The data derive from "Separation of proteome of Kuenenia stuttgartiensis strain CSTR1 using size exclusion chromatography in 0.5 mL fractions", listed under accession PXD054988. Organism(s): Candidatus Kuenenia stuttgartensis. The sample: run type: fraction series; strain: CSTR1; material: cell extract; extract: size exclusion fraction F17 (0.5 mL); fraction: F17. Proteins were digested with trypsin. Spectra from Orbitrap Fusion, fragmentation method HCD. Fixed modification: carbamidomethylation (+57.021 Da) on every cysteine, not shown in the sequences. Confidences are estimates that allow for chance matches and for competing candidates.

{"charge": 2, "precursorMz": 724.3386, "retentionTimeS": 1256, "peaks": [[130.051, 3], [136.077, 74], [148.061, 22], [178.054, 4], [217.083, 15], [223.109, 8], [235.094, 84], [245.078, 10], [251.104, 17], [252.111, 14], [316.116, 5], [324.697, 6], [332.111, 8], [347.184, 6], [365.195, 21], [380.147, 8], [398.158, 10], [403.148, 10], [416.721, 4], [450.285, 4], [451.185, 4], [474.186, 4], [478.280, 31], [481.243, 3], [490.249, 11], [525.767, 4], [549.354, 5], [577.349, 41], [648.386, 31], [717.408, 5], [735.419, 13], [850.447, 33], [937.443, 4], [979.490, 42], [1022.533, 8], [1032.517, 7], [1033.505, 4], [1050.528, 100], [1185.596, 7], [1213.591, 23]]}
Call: HNIIVASDEAYSE
Match probability: 0.99
Mods: none
Chemical formula: C62H94N16O24
Calculated mass: 1446.6627 Da
Mass error: -0.0 ppm
Intensity explained: 98%
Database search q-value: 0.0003
Protein: LL-diaminopimelate aminotransferase (dapC, Q1Q3U7)
Protein positions: 199-211
Specificity: one end was not made by the enzyme
Marked peaks:
b10+ 1050.528
y2+ 235.094
imm(Y) 136.077
b9+ 979.490
b5+ 577.349
b8+ 850.447
b6+ 648.386
b4+ 478.280
b11+ 1213.591
y1+ 148.061
b3+ 365.195
YS internal 251.104
y2-H2O+ 217.083
b2+ 252.111
b7+ 735.419
b9++ 490.249
y3+ 398.158
ASDE internal 403.148
DE internal 245.078
a10+ 1022.533
y3-H2O+ 380.147
YS-CO internal 223.109
SDE internal 332.111
a11+ 1185.596
b10-H2O+ 1032.517
b6++ 324.697
b3-H2O+ 347.184
DEA internal 316.116
b7-H2O+ 717.408
a5+ 549.354
b10++ 525.767
a4+ 450.285
b10-NH3+ 1033.505
y4-H2O+ 451.185
b8-H2O++ 416.721
b9-H2O++ 481.243
y1-H2O+ 130.051